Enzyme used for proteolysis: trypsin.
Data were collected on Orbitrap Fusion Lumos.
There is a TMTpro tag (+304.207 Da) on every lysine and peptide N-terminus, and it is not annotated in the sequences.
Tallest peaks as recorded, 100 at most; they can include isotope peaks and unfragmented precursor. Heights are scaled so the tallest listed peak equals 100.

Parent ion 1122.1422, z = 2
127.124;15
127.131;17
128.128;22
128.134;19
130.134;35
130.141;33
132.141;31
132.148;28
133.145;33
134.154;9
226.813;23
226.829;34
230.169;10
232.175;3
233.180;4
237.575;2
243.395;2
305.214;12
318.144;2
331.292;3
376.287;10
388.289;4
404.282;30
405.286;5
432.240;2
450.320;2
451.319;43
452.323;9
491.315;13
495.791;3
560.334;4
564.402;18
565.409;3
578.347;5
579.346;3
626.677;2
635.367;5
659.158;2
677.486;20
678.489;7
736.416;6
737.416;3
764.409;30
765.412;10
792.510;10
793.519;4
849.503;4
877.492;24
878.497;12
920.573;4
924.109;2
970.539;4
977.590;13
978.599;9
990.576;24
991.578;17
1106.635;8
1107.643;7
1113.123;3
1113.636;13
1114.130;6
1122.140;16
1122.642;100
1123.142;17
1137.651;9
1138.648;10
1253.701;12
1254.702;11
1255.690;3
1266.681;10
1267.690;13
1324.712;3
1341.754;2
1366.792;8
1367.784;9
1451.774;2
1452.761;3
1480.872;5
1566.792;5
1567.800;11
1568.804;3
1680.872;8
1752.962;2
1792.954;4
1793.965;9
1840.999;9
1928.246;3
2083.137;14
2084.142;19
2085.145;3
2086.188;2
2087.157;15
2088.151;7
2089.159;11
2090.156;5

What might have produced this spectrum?
VSSGEILFEGQDLLK
Match probability: 99%

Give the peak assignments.
reporter at 127.124; reporter at 127.131; reporter at 128.128; reporter at 128.134; reporter at 130.134; reporter at 130.141; reporter at 132.141; reporter at 132.148; reporter at 133.145; reporter at 134.154; whole tag at 305.214; a1 at 376.287; b1 at 404.282; b1 M+1 at 405.286; y1 at 451.319; y1 M+1 at 452.323; b2 at 491.315; b3-H2O at 560.334; y2 at 564.402; y2 M+1 at 565.409; b3 at 578.347; b3 M+1 at 579.346; b4 at 635.367; y3 at 677.486; y3 M+1 at 678.489; a5 at 736.416; a5 M+1 at 737.416; b5 at 764.409; b5 M+1 at 765.412; y4 at 792.510; y4 M+1 at 793.519; a6 at 849.503; b6 at 877.492; b6 M+1 at 878.497; y5 at 920.573; y6 at 977.590; y6 M+1 at 978.599; b7 at 990.576; b7 M+1 at 991.578; y7 at 1106.635; y7 M+1 at 1107.643; p-H2O++ at 1113.123; p-NH3++ at 1113.636; p-NH3++ M+1 at 1114.130; p++ at 1122.140; b8 at 1137.651; b8 M+1 at 1138.648; y8 at 1253.701; y8 M+1 at 1254.702; b9 at 1266.681; b9 M+1 at 1267.690; y9 at 1366.792; y9 M+1 at 1367.784; b11 at 1451.774; b12 at 1566.792; y13 at 1752.962; b14 at 1792.954

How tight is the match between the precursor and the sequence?
theoretical_mz=1122.1426; error=-0.3 ppm.

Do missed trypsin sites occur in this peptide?
It has none.